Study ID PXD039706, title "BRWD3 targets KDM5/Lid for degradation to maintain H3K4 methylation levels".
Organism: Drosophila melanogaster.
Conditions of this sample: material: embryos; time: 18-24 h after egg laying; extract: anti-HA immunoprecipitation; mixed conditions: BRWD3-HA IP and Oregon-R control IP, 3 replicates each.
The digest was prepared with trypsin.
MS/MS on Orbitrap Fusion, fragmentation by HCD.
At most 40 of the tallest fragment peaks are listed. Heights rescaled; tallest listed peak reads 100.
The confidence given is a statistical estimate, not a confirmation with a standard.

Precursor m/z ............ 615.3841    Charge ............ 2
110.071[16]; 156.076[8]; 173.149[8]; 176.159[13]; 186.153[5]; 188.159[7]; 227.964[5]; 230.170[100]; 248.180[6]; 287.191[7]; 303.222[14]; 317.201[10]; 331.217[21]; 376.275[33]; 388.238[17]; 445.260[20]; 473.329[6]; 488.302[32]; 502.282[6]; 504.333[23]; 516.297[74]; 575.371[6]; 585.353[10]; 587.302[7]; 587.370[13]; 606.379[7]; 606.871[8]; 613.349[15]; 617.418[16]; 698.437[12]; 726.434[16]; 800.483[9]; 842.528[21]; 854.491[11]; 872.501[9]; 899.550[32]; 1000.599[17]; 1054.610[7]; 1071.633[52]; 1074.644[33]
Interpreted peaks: {"y1 +K[TMT6plex]": 376.275, "y2 +Q": 504.333, "y3 +L": 617.418, "y5 +PQ": 842.528, "y6 +G": 899.550, "b1 +[TMT6plex]-T": 331.217, "b2 +G": 388.238, "b4 +PQ": 613.349, "b5 +L": 726.434, "b6 +Q": 854.491, "a1": 303.222, "a4": 585.353, "a5": 698.437, "parent-H2O^2": 606.379, "parent-NH3^2": 606.871, "intact tag": 230.170}
Candidate: [TMT6plex]-TGPQLQK[TMT6plex]
Confidence: very strong, 98%
Mods: a TMT 6/10/11-plex tag on the N-terminus and a TMT 6/10/11-plex tag on K7
Mass error: -0.7 ppm
Matched intensity: 49%
Cleavages seen: 5 of 6
Protein match: LD23647p (Dmel\CG5787, Q9VK59)
Residues: 603-609
Order not shown by the fragments: P3-Q4